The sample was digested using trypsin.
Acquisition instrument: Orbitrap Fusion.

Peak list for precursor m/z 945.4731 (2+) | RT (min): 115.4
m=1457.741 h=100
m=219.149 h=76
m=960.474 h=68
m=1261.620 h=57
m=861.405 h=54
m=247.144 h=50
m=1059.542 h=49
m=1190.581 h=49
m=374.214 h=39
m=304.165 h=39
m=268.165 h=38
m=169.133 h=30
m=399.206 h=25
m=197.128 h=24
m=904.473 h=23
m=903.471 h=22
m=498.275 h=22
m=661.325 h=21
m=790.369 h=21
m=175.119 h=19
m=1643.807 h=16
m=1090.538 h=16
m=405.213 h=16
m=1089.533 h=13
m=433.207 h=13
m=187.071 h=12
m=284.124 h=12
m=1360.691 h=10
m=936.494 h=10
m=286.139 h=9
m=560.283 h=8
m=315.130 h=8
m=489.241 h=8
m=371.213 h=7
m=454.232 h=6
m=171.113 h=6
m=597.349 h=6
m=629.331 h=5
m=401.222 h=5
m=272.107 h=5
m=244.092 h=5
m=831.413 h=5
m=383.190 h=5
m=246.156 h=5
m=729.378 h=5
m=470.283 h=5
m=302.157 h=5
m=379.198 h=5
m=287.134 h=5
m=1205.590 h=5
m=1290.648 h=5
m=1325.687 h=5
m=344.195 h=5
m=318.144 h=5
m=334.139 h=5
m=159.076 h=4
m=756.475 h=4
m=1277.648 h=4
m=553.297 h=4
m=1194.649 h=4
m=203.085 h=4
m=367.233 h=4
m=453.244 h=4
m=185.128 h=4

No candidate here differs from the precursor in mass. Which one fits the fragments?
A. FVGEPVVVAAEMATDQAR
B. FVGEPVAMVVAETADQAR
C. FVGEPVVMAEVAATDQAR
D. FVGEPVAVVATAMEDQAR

(B)
The counts of b and y ions that match are 14 for A, 21 for B, 15 for C and 14 for D.

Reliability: high
Assignments:
175.119  y1
246.156  y2
374.214  y3
489.241  y4
560.283  y5
661.325  y6
790.369  y7
861.405  y8
960.474  y9
1059.542  y10
1190.581  y11
1261.620  y12
1360.691  y13
1457.741  y14
729.378  y14++
1643.807  y16
247.144  b2
304.165  b3
433.207  b4
629.331  b6
831.413  b8
219.149  a2
405.213  a4
159.076  int(GE-CO)
169.133  int(PV-CO)
171.113  int(VA)
187.071  int(GE)
197.128  int(PV)
203.085  int(AM)
244.092  int(DQ)
268.165  int(PVA)
284.124  int(GEP)
286.139  int(VGE)
315.130  int(ADQ)
383.190  int(VGEP)
399.206  int(PVAM)
401.222  int(VAMV)
498.275  int(PVAMV)